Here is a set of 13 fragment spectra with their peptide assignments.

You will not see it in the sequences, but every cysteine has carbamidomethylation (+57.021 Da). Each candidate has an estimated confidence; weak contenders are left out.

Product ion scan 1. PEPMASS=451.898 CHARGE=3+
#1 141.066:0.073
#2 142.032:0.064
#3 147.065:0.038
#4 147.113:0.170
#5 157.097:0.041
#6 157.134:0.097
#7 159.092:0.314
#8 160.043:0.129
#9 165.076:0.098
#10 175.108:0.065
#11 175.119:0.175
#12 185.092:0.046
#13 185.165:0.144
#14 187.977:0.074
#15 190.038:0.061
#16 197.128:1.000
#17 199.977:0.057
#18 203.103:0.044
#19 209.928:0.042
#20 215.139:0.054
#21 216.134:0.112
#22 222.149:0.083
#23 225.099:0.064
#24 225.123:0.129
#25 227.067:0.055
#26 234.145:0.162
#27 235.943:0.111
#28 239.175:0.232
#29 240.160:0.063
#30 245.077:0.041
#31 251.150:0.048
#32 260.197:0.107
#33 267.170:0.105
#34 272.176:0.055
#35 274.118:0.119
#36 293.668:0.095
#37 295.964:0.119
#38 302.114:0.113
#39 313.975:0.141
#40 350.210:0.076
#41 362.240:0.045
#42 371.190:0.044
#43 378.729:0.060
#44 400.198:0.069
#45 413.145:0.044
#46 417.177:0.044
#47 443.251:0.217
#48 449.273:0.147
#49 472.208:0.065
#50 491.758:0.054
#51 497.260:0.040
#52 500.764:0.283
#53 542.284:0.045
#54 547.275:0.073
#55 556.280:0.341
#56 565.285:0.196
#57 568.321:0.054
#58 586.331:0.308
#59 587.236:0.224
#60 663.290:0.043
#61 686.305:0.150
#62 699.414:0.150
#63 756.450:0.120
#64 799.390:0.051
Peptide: [Gln->pyro-Glu]-QLEDWLHSKSK
Confidence in the match: firm
Other possibilities: none found
From protein: DNA repair protein RAD50 (RAD50, Q92878)
Location: 575-585
Observed mass: 1352.672 Da
Order not shown by the fragments: Q1-L2
Labelled peaks:
  147.113 y1
  234.145 y2
  362.240 y3
  449.273 y4
  586.331 y5
  293.668 y5++
  699.414 y6
  350.210 y6++
  443.251 y7++
  500.764 y8++
  565.285 y9++
  225.123 b2
  216.134 y2-H2O
  568.321 y5-H2O
  491.758 y8-H2O++
  556.280 y9-H2O++
  197.128 a2
  225.099 int(HS)
  227.067 int(ED-H2O)
  245.077 int(ED)
  251.150 int(LH)
  274.118 int(DW-CO)
  302.114 int(DW)
  159.092 Imm-W

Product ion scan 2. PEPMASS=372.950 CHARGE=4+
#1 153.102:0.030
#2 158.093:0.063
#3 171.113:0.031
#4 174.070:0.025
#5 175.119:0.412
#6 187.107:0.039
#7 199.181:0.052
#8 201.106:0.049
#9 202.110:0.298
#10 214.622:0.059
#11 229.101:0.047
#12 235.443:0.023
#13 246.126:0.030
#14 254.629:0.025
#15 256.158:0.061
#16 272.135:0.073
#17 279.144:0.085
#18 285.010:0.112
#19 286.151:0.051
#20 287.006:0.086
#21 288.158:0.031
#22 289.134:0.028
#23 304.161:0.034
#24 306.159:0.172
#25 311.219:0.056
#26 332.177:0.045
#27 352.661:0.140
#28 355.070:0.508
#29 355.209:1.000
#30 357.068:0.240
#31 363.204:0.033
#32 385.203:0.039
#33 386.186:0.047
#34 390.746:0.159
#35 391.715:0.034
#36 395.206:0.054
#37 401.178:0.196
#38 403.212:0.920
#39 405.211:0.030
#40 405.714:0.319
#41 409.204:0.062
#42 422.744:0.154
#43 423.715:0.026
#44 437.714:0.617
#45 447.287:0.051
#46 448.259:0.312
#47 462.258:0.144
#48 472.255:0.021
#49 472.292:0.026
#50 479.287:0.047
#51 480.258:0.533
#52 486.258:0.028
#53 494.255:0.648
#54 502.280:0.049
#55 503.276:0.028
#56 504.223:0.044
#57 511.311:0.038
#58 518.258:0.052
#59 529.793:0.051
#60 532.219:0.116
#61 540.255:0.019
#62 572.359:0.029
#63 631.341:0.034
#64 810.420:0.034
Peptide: RRDEM[Oxidation]LGLVPMR
Confidence in the match: firm
Other possibilities: none found
From protein: DNA repair protein RAD50 (RAD50, Q92878)
Location: 725-736
Observed mass: 1487.771 Da
Order not shown by the fragments: R1-D3
Labelled peaks:
  175.119 y1
  306.159 y2
  403.212 y3
  202.110 y3++
  502.280 y4
  214.622 b3++
  279.144 b4++
  352.661 b5++
  235.443 b5+++
  409.204 b6++
  437.714 b7++
  494.255 b8++
  158.093 y1-NH3
  289.134 y2-NH3
  385.203 y3-H2O
  386.186 y3-NH3
  540.255 b4-NH3
  810.420 b7-CH4SO
  171.113 int(LG)
  201.106 int(PM-CO)
  229.101 int(PM)
  272.135 int(RD)
  401.178 int(RDE)

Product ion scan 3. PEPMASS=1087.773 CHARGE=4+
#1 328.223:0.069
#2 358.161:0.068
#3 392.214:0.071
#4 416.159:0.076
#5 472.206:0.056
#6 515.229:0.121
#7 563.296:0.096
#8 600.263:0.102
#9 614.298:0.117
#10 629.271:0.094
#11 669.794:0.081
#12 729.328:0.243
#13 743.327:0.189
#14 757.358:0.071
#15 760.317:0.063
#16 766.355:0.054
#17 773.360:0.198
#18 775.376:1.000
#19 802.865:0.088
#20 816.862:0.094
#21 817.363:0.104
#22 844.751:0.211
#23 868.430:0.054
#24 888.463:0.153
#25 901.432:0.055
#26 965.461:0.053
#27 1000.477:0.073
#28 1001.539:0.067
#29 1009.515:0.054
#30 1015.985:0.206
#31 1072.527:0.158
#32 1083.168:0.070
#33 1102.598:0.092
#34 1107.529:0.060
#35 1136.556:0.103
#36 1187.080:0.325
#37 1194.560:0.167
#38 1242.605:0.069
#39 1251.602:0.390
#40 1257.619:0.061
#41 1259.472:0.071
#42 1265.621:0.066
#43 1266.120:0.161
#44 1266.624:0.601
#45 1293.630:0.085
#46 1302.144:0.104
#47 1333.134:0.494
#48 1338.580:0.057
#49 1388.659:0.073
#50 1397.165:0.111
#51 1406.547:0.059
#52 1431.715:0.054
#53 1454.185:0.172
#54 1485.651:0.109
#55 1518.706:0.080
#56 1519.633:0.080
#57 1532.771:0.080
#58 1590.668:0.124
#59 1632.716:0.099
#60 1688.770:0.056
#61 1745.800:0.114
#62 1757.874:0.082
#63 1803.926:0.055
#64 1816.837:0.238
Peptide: LITEENEEEHNFFLAPGTCVVDTGITNSQTLIPDCQKK
Confidence in the match: good
Other possibilities: none found
From protein: Nibrin (NBN, O60934)
Location: 251-288
Observed mass: 4347.063 Da
Order not shown by the fragments: L1-T3, E4-N11, P16-V20, V21-D22, T23-I25, N27-Q29, P33-D34, C35-K38
Labelled peaks:
  563.296 y4
  775.376 y6
  888.463 y7
  1001.539 y8
  1102.598 y9
  1431.715 y12
  1532.771 y13
  1803.926 y16
  1009.515 y18++
  1266.624 y23++
  844.751 y23+++
  1302.144 y24++
  868.430 y24+++
  328.223 b3
  1338.580 b11
  669.794 b11++
  1485.651 b12
  743.327 b12++
  1632.716 b13
  816.862 b13++
  1745.800 b14
  1816.837 b15
  1257.619 y23-H2O++
  1293.630 y24-NH3++
  416.159 int(PGTC)
  515.229 int(PGTCV)
  614.298 int(PGTCVV)
  629.271 int(PDCQK)
  817.363 b13++ isotope

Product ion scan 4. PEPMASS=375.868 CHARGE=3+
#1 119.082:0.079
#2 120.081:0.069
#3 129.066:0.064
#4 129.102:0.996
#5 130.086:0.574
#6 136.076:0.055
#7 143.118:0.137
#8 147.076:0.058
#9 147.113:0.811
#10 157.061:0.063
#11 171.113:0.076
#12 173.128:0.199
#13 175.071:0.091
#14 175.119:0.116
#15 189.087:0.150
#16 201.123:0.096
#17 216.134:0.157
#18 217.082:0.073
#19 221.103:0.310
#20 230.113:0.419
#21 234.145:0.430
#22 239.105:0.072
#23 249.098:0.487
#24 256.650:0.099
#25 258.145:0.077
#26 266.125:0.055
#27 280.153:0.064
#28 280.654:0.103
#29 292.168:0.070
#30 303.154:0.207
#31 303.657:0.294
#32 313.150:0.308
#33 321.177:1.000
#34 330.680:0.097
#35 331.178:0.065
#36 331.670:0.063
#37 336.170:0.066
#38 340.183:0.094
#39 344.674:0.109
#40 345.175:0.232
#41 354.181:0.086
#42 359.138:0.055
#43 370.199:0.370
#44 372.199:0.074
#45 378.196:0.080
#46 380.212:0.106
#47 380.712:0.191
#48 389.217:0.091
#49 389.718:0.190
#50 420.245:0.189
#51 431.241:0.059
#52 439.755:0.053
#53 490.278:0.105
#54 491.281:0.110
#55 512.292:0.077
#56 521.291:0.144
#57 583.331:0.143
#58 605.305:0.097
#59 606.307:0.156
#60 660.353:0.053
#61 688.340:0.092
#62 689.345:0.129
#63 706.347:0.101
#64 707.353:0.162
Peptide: [Gln->pyro-Glu]-QHKLDTVSSK
Confidence in the match: firm
Other possibilities: none found
From protein: DNA repair protein RAD50 (RAD50, Q92878)
Location: 836-845
Observed mass: 1124.582 Da
Order not shown by the fragments: Q1-H2, K3-L4
Labelled peaks:
  147.113 y1
  234.145 y2
  321.177 y3
  420.245 y4
  521.291 y5
  249.098 b2
  490.278 b4
  605.305 b5
  303.154 b5++
  706.347 b6
  129.102 y1-H2O
  130.086 y1-NH3
  216.134 y2-H2O
  688.340 b6-H2O
  344.674 b6-H2O++
  221.103 a2
  147.076 int(SS-CO)
  157.061 int(SS-H2O)
  173.128 int(TV-CO)
  175.071 int(SS)
  189.087 int(DT-CO)
  201.123 int(TV)
  217.082 int(DT)

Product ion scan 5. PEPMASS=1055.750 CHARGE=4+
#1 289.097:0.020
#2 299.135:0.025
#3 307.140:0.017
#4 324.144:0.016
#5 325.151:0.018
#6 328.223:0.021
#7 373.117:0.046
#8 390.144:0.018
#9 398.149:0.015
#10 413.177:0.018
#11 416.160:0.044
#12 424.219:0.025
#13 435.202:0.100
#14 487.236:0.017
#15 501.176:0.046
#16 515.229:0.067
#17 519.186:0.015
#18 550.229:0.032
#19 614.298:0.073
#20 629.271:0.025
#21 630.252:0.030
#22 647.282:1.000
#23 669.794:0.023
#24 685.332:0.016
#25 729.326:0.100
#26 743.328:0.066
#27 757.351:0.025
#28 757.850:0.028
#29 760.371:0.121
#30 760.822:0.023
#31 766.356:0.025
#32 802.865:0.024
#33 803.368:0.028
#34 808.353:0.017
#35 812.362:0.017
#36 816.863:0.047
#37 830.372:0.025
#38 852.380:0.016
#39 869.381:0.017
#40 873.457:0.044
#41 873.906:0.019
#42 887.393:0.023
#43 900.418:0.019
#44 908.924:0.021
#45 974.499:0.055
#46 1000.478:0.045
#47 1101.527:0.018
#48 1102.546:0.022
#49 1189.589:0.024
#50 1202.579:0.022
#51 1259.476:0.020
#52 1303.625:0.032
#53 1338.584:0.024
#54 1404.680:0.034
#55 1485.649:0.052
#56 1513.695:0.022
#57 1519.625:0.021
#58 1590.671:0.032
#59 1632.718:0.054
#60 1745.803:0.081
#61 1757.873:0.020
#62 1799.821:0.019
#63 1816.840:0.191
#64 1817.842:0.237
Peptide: LITEENEEEHNFFLAPGTCVVDTGITNSQTLIPDCQK
Confidence in the match: good
Other possibilities: none found
From protein: Nibrin (NBN, O60934)
Location: 251-287
Observed mass: 4218.971 Da
Order not shown by the fragments: L1-T3, N6-N11, P16-I25, S28-Q29, C35-K37
Labelled peaks:
  435.202 y3
  550.229 y4
  647.282 y5
  324.144 y5++
  760.371 y6
  873.457 y7
  974.499 y8
  1189.589 y10
  1303.625 y11
  1404.680 y12
  1202.579 y22++
  1817.842 y32++
  328.223 b3
  1338.584 b11
  669.794 b11++
  1485.649 b12
  743.328 b12++
  1632.718 b13
  816.863 b13++
  1745.803 b14
  1816.840 b15
  908.924 b15++
  629.271 y5-H2O
  630.252 y5-NH3
  812.362 b7-NH3
  808.353 b13-NH3++
  1799.821 b15-NH3
  900.418 b15-NH3++
  289.097 int(CQ)
  373.117 int(PDC)
  416.160 int(PGTC)
  501.176 int(PDCQ)
  515.229 int(PGTCV)
  614.298 int(PGTCVV)

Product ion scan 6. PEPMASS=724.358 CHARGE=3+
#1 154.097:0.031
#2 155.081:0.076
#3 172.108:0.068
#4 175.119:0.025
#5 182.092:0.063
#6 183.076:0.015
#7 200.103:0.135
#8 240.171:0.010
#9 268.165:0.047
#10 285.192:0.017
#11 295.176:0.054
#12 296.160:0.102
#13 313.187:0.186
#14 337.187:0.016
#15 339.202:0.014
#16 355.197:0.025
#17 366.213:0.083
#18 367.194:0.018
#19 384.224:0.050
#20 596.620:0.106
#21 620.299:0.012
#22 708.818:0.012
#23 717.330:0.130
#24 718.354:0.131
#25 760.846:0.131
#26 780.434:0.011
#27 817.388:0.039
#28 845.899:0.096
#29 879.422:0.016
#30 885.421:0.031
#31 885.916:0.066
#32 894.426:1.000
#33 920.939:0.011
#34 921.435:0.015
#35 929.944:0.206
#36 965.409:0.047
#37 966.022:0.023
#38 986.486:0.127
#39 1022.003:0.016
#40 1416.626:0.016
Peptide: QALAPGLSPSQRPGGSSSACSR
Confidence in the match: good
Other possibilities: none found
From protein: Cell cycle regulator of non-homologous end joining (CYREN, Q9BWK5)
Location: 116-137
Observed mass: 2170.052 Da
Order not shown by the fragments: P9-R12, P13-S21
Labelled peaks:
  175.119 y1
  965.409 y10
  717.330 y14++
  760.846 y15++
  817.388 y16++
  845.899 y17++
  894.426 y18++
  929.944 y19++
  620.299 y19+++
  986.486 y20++
  1022.003 y21++
  200.103 b2
  313.187 b3
  384.224 b4
  1416.626 y14-NH3
  708.818 y14-NH3++
  885.421 y18-H2O++
  885.916 y18-NH3++
  920.939 y19-H2O++
  921.435 y19-NH3++
  182.092 b2-H2O
  183.076 b2-NH3
  295.176 b3-H2O
  296.160 b3-NH3
  366.213 b4-H2O
  367.194 b4-NH3
  172.108 a2
  285.192 a3
  718.354 parent-H2O+++
  155.081 int(PG)
  268.165 int(PGL)
  339.202 int(LAPG)
  355.197 int(PGLS)

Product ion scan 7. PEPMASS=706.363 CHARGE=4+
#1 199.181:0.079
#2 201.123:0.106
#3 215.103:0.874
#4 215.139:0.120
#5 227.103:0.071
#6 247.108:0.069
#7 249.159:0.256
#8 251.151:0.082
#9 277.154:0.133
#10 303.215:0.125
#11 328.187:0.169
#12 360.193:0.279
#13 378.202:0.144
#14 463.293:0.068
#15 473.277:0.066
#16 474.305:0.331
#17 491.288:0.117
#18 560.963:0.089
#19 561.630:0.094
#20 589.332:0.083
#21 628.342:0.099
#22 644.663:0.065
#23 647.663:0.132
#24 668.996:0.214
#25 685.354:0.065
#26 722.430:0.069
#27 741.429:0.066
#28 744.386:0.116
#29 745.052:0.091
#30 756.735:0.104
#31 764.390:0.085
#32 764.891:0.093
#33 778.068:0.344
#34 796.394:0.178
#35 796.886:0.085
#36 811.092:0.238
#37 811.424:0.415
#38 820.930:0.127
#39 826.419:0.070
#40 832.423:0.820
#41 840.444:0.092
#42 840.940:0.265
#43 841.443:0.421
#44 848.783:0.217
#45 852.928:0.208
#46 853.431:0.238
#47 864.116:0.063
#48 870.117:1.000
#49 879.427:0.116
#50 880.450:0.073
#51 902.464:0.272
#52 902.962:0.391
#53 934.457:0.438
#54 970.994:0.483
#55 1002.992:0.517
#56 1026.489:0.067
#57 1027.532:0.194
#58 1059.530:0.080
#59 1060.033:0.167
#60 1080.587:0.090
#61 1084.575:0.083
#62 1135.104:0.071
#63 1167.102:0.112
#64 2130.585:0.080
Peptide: DVIYTLIHYINQRPSCIM[Oxidation]DVSLR
Confidence in the match: firm
Other possibilities: none found
From protein: Serine-protein kinase ATM (ATM, Q13315)
Location: 1467-1489
Observed mass: 2821.423 Da
Order not shown by the fragments: D1-V2, N11-M18, V20-R23
Labelled peaks:
  474.305 y4
  589.332 y5
  796.394 y13++
  852.928 y14++
  934.457 y15++
  1002.992 y16++
  668.996 y16+++
  1059.530 y17++
  744.386 y18+++
  778.068 y19+++
  832.423 y20+++
  870.117 y21+++
  215.103 b2
  328.187 b3
  764.390 y13-CH4SO++
  820.930 y14-CH4SO++
  902.464 y15-CH4SO++
  970.994 y16-CH4SO++
  1027.532 y17-CH4SO++
  201.123 int(SL)
  215.139 int(TL)
  249.159 int(IY-CO)
  251.151 int(IH)
  277.154 int(IY)
  360.193 int(IYT-H2O)
  378.202 int(IYT)
  491.288 int(IYTL)
  764.891 y13-CH4SO++ isotope
  853.431 y14++ isotope
  902.962 y15-CH4SO++ isotope
  1060.033 y17++ isotope

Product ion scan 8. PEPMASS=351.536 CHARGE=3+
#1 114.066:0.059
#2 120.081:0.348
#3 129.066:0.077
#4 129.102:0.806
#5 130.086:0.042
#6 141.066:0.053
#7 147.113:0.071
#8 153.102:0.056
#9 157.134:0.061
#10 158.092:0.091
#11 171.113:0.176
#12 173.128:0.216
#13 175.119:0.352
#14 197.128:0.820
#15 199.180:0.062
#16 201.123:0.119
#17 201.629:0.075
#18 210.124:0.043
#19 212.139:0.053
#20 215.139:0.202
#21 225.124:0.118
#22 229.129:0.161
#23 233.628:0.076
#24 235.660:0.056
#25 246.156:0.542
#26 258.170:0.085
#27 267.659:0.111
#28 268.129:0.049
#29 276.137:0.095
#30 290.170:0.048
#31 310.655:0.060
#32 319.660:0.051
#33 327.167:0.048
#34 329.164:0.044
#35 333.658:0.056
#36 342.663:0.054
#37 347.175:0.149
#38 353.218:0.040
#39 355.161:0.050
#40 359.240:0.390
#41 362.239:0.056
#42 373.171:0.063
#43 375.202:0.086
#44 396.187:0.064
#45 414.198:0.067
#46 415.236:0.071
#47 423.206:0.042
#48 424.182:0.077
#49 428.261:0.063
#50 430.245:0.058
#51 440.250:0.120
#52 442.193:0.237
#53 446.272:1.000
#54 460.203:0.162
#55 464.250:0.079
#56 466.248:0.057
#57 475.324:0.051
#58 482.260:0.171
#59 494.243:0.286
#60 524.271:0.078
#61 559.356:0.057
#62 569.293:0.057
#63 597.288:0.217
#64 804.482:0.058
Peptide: M[Oxidation]KAFLSLAR
Confidence in the match: firm
Other possibilities: none found
From protein: Serine-protein kinase ATM (ATM, Q13315)
Location: 2384-2392
Observed mass: 1051.586 Da
Order not shown by the fragments: M1-K2
Labelled peaks:
  175.119 y1
  246.156 y2
  359.240 y3
  446.272 y4
  559.356 y5
  276.137 b2
  347.175 b3
  494.243 b4
  158.092 y1-NH3
  229.129 y2-NH3
  428.261 y4-H2O
  212.139 b2-CH4SO
  329.164 b3-H2O
  430.245 b4-CH4SO
  466.248 a4
  120.081 Imm-F

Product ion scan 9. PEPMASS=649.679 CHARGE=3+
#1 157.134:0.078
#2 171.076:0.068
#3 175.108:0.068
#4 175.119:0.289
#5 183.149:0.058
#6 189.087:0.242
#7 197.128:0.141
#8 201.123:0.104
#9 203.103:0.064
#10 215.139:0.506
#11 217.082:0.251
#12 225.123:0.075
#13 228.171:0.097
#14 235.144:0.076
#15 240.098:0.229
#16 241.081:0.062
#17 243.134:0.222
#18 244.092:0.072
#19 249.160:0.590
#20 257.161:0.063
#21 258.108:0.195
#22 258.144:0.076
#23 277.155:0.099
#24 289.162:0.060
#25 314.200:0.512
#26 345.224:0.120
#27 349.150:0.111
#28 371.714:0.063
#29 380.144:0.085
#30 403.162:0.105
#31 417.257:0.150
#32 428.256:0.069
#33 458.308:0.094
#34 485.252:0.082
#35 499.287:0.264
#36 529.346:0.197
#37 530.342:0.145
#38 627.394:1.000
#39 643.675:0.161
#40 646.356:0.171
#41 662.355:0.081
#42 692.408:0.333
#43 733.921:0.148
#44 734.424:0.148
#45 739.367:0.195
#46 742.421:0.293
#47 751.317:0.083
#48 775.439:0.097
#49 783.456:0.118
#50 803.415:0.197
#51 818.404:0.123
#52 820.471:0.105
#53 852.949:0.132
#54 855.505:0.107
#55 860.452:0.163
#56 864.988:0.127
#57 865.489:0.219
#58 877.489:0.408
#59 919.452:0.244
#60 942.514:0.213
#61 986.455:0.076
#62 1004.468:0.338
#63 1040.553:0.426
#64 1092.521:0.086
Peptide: EIVKSYENELDPLKNR
Confidence in the match: firm
Other possibilities: none found
From protein: DNA repair protein RAD50 (RAD50, Q92878)
Location: 239-254
Observed mass: 1946.015 Da
Order not shown by the fragments: E1-I2, S5-E9
Labelled peaks:
  175.119 y1
  289.162 y2
  417.257 y3
  530.342 y4
  627.394 y5
  314.200 y5++
  742.421 y6
  371.714 y6++
  855.505 y7
  428.256 y7++
  739.367 y12++
  803.415 y13++
  852.949 y14++
  243.134 b2
  1092.521 b9
  257.161 y4-NH3++
  225.123 b2-H2O
  215.139 a2
  643.675 parent-H2O+++
  380.144 int(SYE)

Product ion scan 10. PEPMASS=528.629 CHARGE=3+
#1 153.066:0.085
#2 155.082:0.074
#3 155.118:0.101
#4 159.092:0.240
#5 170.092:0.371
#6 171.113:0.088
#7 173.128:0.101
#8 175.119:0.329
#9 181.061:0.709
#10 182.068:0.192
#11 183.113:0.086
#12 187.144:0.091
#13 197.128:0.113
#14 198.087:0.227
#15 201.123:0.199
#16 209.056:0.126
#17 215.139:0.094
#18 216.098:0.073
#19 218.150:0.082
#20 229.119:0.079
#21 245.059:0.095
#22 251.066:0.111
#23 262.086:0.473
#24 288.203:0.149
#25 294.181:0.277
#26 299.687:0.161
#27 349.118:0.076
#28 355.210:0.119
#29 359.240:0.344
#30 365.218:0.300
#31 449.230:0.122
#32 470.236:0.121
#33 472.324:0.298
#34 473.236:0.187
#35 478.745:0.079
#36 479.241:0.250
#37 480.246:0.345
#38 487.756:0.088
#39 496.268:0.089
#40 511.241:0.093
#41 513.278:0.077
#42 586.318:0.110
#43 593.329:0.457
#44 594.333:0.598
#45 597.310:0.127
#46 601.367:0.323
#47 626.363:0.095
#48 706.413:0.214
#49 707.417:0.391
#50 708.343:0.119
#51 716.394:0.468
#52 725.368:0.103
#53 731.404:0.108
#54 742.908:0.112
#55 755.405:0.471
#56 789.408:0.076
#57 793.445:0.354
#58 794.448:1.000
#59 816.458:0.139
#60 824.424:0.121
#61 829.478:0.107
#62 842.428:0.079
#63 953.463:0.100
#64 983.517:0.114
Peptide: VQRELELDELALR
Confidence in the match: firm
Other possibilities: none found
From protein: Serine-protein kinase ATM (ATM, Q13315)
Location: 2441-2453
Observed mass: 1582.865 Da
Order not shown by the fragments: Q2-E4
Labelled peaks:
  175.119 y1
  288.203 y2
  359.240 y3
  472.324 y4
  601.367 y5
  716.394 y6
  829.478 y7
  742.908 y12++
  513.278 b4
  626.363 b5
  755.405 b6
  983.517 b8

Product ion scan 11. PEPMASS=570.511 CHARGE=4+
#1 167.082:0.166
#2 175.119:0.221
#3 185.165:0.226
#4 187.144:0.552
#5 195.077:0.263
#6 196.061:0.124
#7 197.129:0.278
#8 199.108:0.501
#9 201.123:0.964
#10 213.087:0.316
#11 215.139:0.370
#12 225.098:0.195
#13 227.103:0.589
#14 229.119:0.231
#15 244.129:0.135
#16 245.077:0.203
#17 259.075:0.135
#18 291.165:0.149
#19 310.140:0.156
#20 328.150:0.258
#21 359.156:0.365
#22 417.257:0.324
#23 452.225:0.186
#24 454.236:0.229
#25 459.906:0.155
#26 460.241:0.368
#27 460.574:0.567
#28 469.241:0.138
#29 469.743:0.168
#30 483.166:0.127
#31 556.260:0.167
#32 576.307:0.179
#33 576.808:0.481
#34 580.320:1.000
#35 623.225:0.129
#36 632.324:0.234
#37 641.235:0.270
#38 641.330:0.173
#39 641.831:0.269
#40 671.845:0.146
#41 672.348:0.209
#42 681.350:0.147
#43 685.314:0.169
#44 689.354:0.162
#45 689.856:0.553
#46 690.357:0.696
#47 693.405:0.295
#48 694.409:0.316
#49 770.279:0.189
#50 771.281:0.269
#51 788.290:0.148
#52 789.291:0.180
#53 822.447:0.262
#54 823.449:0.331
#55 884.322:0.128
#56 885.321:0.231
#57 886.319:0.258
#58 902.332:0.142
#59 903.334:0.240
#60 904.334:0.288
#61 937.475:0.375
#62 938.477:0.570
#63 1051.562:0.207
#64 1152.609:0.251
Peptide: EM[Oxidation]SHSAENPETLDEIYNRK
Confidence in the match: good
Other possibilities: none found
From protein: Serine-protein kinase ATM (ATM, Q13315)
Location: 1133-1151
Observed mass: 2278.015 Da
Order not shown by the fragments: E1-E7, P9-E10, T11-L12, N17-K19
Labelled peaks:
  417.257 y3
  580.320 y4
  693.405 y5
  822.447 y6
  937.475 y7
  469.241 y7++
  576.307 y9++
  689.354 y11++
  459.906 y11+++
  788.290 b7
  902.332 b8
  213.087 b2-CH4SO
  259.075 b2-H2O
  483.166 b4-H2O
  641.235 b6-H2O
  770.279 b7-H2O
  884.322 b8-H2O
  310.140 int(PET-H2O)
  328.150 int(PET)
  556.260 int(PETLD)

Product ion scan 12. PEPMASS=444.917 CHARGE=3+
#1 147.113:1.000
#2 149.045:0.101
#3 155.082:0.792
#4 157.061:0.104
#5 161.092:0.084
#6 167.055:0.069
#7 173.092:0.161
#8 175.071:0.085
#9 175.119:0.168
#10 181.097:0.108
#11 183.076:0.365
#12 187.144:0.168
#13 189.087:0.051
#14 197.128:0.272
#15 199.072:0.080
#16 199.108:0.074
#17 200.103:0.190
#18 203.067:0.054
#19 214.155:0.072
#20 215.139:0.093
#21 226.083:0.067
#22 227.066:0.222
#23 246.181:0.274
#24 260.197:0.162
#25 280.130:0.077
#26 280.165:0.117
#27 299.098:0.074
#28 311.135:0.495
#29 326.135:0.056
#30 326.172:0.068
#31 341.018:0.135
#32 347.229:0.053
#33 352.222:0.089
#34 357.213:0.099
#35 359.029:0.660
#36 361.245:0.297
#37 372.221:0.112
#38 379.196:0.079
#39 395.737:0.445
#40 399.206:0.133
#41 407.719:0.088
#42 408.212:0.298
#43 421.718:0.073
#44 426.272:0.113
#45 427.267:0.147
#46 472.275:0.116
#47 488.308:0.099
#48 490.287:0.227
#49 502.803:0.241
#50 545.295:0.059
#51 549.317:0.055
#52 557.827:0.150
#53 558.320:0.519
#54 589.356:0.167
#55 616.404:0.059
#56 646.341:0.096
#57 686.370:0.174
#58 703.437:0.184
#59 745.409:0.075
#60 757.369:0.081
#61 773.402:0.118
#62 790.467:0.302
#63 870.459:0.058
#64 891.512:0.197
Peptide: EAQLTSSKEIVK
Confidence in the match: firm
Other possibilities: none found
From protein: DNA repair protein RAD50 (RAD50, Q92878)
Location: 231-242
Observed mass: 1331.729 Da
Order not shown by the fragments: E1-Q3, E9-I10
Labelled peaks:
  147.113 y1
  246.181 y2
  488.308 y4
  616.404 y5
  703.437 y6
  352.222 y6++
  790.467 y7
  395.737 y7++
  891.512 y8
  502.803 y9++
  557.827 y10-H2O++
  558.320 y10-NH3++
  183.076 b2-H2O
  311.135 b3-H2O
  173.092 a2

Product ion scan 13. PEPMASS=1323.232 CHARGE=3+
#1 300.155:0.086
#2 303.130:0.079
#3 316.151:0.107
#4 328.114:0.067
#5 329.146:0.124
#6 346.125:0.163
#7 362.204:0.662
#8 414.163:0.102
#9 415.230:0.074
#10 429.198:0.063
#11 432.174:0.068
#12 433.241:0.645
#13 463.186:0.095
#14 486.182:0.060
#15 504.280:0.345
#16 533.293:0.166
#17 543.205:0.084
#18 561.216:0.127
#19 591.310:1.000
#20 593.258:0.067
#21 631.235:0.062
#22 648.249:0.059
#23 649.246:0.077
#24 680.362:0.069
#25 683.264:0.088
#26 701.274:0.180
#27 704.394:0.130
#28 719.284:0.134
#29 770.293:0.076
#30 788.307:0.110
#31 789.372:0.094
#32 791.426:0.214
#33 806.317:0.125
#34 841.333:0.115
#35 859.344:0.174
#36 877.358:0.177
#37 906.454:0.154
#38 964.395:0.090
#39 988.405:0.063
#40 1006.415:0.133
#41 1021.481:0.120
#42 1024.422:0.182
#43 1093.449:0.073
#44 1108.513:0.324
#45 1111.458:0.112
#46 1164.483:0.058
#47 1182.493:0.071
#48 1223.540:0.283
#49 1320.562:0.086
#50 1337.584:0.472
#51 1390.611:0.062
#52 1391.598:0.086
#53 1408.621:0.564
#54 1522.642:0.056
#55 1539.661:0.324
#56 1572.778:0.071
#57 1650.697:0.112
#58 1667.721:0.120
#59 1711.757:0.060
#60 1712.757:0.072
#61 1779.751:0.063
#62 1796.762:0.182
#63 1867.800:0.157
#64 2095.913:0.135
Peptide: SQSEESASAFSADDLM[Oxidation]SIDLAEQMANDSDDSISAATNK
Confidence in the match: firm
Other possibilities: none found
From protein: Double-strand break repair protein MRE11 (MRE11, P49959)
Location: 531-568
Observed mass: 3966.674 Da
Order not shown by the fragments: S1-S3, D13-I18, D19-L20, T36-K38
Labelled peaks:
  362.204 y3
  433.241 y4
  504.280 y5
  591.310 y6
  704.394 y7
  791.426 y8
  906.454 y9
  1021.481 y10
  1108.513 y11
  1223.540 y12
  1337.584 y13
  1408.621 y14
  1539.661 y15
  1667.721 y16
  1796.762 y17
  1867.800 y18
  2095.913 y20
  303.130 b3
  432.174 b4
  561.216 b5
  648.249 b6
  719.284 b7
  806.317 b8
  877.358 b9
  1024.422 b10
  1111.458 b11
  1182.493 b12
  415.230 y4-H2O
  1320.562 y13-NH3
  1390.611 y14-H2O
  1391.598 y14-NH3
  1522.642 y15-NH3
  1650.697 y16-NH3
  1779.751 y17-NH3
  414.163 b4-H2O
  543.205 b5-H2O
  701.274 b7-H2O
  788.307 b8-H2O
  859.344 b9-H2O
  1006.415 b10-H2O
  1093.449 b11-H2O
  1164.483 b12-H2O
  300.155 int(DLA)
  316.151 int(SID)
  328.114 int(SEE-H2O)
  329.146 int(AEQ)
  346.125 int(SEE)
  429.198 int(DLAE)
  463.186 int(DLM[Oxidation]S)

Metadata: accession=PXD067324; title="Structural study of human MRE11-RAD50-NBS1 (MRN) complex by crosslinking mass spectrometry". Taxon: Homo sapiens. Crosslinking mass spectrometry of purified recombinant human MRE11-RAD50-NBS1 (MRN) complex bound to DNA in the presence of ATM, to support cryo-EM structural models of DNA end sensing. One crosslinked gel sample was injected twice with two stepped collision energy settings. Cleavage enzyme: trypsin. The mass spectrometer was Orbitrap Exploris 480. These are deconvoluted peaks, so an ion of higher charge, the precursor included, can appear at its 1+ m/z.